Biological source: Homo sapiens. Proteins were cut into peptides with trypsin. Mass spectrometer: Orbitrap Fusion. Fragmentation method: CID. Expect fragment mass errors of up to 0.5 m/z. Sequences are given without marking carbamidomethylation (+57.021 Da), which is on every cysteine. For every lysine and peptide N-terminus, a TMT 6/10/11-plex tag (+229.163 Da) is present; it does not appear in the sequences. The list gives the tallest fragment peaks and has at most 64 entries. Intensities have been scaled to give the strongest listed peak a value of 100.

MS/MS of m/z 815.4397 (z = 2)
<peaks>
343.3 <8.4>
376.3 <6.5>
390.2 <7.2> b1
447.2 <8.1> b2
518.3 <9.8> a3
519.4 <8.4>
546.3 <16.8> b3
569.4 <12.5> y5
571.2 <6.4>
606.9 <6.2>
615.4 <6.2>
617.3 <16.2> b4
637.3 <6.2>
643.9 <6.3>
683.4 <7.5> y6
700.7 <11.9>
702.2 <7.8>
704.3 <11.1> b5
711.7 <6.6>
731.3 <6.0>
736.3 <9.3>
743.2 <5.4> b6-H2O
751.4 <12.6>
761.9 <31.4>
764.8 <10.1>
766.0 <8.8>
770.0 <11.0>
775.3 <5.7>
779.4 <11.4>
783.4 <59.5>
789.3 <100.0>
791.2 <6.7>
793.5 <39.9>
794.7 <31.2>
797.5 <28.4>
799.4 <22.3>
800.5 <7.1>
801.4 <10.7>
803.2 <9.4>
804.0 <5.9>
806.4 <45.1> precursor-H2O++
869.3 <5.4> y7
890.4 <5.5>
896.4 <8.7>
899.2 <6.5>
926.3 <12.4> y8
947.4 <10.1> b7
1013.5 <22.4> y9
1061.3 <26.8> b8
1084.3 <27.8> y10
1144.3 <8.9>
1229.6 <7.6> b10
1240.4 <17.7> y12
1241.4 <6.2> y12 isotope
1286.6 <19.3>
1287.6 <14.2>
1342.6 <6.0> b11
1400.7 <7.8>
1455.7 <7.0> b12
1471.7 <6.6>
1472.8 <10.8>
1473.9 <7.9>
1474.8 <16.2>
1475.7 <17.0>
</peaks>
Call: CGVASGWNPAILR (firm)
Elemental formula: C69[13C]4H117N20[15N]O19S | Mass error: -0.7 ppm | Cleavages seen: 11 of 12 | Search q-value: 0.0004 | Protein match: A disintegrin and metalloproteinase with thrombospondin motifs 15 (ADAMTS15, Q8TE58) | Species: Homo sapiens